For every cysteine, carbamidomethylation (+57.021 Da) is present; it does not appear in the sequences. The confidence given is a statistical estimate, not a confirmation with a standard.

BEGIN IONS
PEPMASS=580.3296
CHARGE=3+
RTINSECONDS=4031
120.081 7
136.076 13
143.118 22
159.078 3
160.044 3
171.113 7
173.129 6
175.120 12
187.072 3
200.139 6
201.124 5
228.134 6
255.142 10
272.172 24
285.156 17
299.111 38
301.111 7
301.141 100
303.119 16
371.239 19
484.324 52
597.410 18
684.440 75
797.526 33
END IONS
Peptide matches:
1. GINLGEGDSVISLIVPR, 99%
Elemental formula: C76H131N21O25
Calculated mass: 1737.9625 Da
Mass error: +2.6 ppm
Stretches of unproven order: G1-I2, L4-V10
Peak annotations: y1 175.120, y2 272.172, y3 371.239, y4 484.324, y5 597.410, y6 684.440, y7 797.526, b2 171.113, b3 285.156, y2-NH3 255.142, a2 143.118, internal GE-CO 159.078, internal IS-CO 173.129, internal GE 187.072, internal IN-CO 200.139, internal IS 201.124, internal IN 228.134

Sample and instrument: For digestion, trypsin was used. The fragmentation method was HCD, and the measurements were made on Q Exactive HF.